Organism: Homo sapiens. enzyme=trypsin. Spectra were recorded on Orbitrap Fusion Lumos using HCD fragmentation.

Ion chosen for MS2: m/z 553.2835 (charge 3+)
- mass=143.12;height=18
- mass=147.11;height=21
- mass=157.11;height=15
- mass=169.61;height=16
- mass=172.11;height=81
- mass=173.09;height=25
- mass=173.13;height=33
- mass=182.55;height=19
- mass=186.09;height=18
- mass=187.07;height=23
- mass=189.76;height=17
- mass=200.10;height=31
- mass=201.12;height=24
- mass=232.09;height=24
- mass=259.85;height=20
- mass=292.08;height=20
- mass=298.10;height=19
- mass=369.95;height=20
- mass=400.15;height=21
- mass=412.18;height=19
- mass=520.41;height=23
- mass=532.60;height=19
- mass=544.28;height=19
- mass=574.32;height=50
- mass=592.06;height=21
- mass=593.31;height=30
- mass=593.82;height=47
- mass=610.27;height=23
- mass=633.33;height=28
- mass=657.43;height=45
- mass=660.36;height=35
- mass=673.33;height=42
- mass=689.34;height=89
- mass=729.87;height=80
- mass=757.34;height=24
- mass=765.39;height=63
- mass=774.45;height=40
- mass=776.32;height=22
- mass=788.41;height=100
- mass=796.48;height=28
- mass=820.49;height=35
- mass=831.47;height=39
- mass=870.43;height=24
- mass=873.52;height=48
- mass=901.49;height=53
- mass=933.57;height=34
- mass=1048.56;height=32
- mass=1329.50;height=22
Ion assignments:
ion	m/z
y1	147.11
a2	172.11
int NA	186.09
b2	200.10
y2-17	201.12
int C(+57.02)H	298.10
y5	574.32
y10(2+)	593.31
b5	610.27
y11(2+)	673.33
y6	689.34
y12(2+)	729.87
b6	757.34
y13(2+)	765.39
y7	788.41
b7	870.43
y8	901.49
y9	1048.56
Peptide call: (+57.02)-AALC(+57.02)HFIVDELNAK 85%
Mods: carbamidomethylation on the N-terminus and carbamidomethylation on C4; Calculated mass: 1656.8294 Da; Intensity explained: 50%; Bonds covered: 10 of 13; Neutral mass: 1656.829 Da; Order taken from the database: E10-A13